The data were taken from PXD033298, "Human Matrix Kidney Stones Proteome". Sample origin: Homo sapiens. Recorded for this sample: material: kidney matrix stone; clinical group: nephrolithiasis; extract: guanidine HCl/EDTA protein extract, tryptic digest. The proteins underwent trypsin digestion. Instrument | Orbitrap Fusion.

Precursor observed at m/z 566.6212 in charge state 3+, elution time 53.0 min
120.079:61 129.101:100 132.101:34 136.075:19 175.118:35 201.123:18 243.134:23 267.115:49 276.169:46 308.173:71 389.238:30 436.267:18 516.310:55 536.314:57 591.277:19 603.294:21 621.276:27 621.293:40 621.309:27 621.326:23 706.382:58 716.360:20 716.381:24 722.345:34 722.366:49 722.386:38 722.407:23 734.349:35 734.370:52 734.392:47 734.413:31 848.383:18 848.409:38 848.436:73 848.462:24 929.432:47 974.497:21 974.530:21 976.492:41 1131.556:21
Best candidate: LGHPDTLNQGEFKEL (0.99)
Modified residues: none; Error: -0.2 ppm; Explained intensity: 38%; Bonds covered: 8 of 14; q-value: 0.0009; Source protein: Protein S100-A9 (S100A9, P06702); Protein positions: 26-40; Specificity: one end was not made by the enzyme
Peak labels: 132.10 [y1], 389.24 [y3], 536.31 [y4], 722.37 [y6], 308.17 [b3], 621.29 [b6], 734.39 [b7], 848.44 [b8], 976.49 [b9], 243.13 [y2-H2O], 603.29 [b6-H2O], 716.38 [b7-H2O], 120.08 [imm(F)]